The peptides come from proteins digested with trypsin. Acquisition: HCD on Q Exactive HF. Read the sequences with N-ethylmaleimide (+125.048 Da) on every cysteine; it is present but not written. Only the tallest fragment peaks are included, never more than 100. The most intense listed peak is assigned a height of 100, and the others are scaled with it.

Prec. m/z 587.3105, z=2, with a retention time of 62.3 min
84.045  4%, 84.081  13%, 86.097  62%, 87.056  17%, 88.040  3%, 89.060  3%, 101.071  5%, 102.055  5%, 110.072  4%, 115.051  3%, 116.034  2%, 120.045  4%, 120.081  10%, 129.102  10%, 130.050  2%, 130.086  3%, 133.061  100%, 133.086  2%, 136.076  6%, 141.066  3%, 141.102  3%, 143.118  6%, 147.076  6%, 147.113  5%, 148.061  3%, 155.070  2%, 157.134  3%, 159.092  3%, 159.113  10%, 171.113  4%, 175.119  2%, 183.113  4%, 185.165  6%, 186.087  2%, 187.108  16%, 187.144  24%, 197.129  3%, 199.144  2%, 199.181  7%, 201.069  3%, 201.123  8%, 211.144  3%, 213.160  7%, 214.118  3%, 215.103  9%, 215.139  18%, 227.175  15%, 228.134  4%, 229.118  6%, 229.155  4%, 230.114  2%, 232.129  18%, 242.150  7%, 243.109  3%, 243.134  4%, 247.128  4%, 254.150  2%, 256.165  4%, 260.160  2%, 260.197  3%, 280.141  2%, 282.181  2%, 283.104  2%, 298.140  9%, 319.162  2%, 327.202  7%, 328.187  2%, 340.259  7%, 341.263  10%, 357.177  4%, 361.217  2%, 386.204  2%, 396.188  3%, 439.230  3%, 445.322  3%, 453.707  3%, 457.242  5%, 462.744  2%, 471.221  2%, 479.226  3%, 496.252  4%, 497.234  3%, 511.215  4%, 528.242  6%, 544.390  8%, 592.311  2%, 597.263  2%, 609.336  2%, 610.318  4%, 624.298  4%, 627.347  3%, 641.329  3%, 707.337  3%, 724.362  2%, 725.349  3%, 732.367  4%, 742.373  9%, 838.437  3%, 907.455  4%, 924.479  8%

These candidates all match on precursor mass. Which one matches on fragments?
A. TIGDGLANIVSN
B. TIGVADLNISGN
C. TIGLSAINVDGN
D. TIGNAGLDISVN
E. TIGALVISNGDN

D.

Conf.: 99%
Explained peaks: 86.097 Imm-L/I; 87.056 Imm-N; 88.040 Imm-D; 115.051 y1-H2O; 116.034 y1-NH3; 133.061 y1; 143.118 int IG-CO; 159.113 int SV-CO; 171.113 int IG; 183.113 int IS-H2O; 186.087 int NA; 187.108 int SV; 187.144 a2; 197.129 b2-H2O; 201.123 int IS; 214.118 y2-H2O; 215.103 y2-NH3; 215.139 b2; 229.118 int LD; 232.129 y2; 242.150 int AGL; 243.109 int GNA; 254.150 b3-H2O; 319.162 y3; 357.177 int AGLD; 386.204 b4; 439.230 b5-H2O; 457.242 b5; 496.252 b6-H2O; 497.234 b6-NH3; 609.336 b7-H2O; 610.318 b7-NH3; 627.347 b7; 724.362 b8-H2O; 725.349 b8-NH3; 742.373 b8; 838.437 b9-NH3; 924.479 b10-H2O